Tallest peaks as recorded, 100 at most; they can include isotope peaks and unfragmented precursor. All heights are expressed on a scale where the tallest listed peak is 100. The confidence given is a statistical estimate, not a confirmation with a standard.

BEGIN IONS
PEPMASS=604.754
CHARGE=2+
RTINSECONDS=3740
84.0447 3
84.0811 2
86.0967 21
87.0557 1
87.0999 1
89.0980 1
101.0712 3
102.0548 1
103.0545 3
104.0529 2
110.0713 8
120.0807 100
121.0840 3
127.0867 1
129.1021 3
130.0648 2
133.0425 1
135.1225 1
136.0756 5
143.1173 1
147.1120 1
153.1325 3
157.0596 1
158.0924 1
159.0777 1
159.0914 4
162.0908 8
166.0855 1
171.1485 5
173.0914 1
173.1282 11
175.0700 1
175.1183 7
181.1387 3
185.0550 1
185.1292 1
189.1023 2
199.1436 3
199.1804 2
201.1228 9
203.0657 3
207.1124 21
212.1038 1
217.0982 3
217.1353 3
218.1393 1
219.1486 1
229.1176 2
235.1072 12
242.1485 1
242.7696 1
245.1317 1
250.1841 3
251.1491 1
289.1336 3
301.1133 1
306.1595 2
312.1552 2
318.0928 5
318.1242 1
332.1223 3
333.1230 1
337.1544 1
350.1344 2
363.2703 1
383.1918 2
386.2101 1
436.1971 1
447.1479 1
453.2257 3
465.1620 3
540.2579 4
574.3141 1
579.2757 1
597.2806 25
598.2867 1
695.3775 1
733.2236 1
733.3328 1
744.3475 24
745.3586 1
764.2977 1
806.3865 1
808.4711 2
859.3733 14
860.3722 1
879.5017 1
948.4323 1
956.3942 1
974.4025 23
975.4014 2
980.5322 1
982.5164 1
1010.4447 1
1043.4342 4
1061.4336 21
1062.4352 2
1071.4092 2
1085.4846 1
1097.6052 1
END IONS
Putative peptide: FSDDFGSFMR - 99%
Formula: C54H73N13O17S; Calculated mass: 1207.4968 Da; Explained intensity: 67%; Backbone bonds with an ion: 9 of 9; Order taken from the database: none
Explained peaks:
mz,ion
104.05,imm(M)
120.08,imm(F)
121.08,imm(F) iso1
158.09,y1-17
175.07,internal SD-28
175.12,y1
185.06,internal SD-18
203.07,internal SD
207.11,a2
217.10,b2-18
235.11,b2
289.13,y2-17
306.16,y2
318.09,internal SDD
332.12,b3-18
333.12,b3-18 iso1
350.13,b3
436.20,y3-17
447.15,b4-18
453.23,y3
465.16,b4
540.26,y4
579.28,y5-18
597.28,y5
598.29,y5 iso1
744.35,y6
859.37,y7
860.37,y7 iso1
956.39,y8-18
974.40,y8
975.40,y8 iso1
1061.43,y9
1062.44,y9 iso1

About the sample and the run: Organism: Homo sapiens. Sample conditions: strain: HCA2-hTert; material: primary fibroblasts; genotype: ATG7 knockout; treatment: heavy SILAC labeling (13C6 Arg, 13C6 Lys); time: 2 days of labeling; medium: SILAC MEM with 15% dialyzed FBS; setting: confluent quiescent culture. The method of fragmentation was HCD.